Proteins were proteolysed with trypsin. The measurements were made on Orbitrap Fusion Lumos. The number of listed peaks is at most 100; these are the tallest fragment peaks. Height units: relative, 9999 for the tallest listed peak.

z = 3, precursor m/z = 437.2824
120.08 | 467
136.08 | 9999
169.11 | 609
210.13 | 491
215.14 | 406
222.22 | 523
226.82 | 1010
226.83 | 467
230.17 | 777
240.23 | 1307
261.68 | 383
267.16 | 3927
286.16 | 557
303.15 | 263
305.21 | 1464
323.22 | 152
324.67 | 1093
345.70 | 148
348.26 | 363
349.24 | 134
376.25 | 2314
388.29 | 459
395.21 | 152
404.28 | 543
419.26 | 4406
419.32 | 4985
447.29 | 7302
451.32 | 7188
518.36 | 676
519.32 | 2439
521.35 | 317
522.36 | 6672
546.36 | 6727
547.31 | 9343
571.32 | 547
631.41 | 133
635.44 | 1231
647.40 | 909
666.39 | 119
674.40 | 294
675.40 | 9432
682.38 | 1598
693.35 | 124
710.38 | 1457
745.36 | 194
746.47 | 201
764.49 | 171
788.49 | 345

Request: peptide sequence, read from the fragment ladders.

Precursor record: m/z 437.2824 | charge 3+ | neutral mass 1308.825 Da.

Reading the y ions from the C-terminus, with water plus a proton (19.018) as the start:
y1 451.32: +432.30 = K(+304.21)
y2 522.36: +71.04 = A
y3 635.44: +113.08 = L/I
y4 764.49: +129.05 = E
Whole peptide (MH+) minus the last y ion: 545.34 = possibly L/I + Q, after taking off the terminal +304.21

Starting from a proton (1.007), the b series reads from the N-terminus:
b1 376.25: +375.24 = A with the terminal +304.21
b2 447.29: +71.04 = A
b3 546.36: +99.07 = V
b4 675.40: +129.04 = E
b5 788.49: +113.09 = L/I
Last b ion to MH+ minus water: 503.33 = possibly A + K(+304.21)

The peptide assignment is [TMTpro]-AAVELAK[TMTpro], for which the calculated mass is 1308.826 Da. Caveat: nothing in these steps tells L from I.

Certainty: 98%
Explained peaks: [(451.32, "y1"), (522.36, "y2"), (261.68, "y2++"), (635.44, "y3"), (764.49, "y4"), (376.25, "b1"), (447.29, "b2"), (546.36, "b3"), (675.40, "b4"), (788.49, "b5"), (746.47, "y4-H2O"), (348.26, "a1"), (518.36, "a3"), (647.40, "a4"), (305.21, "intact tag")]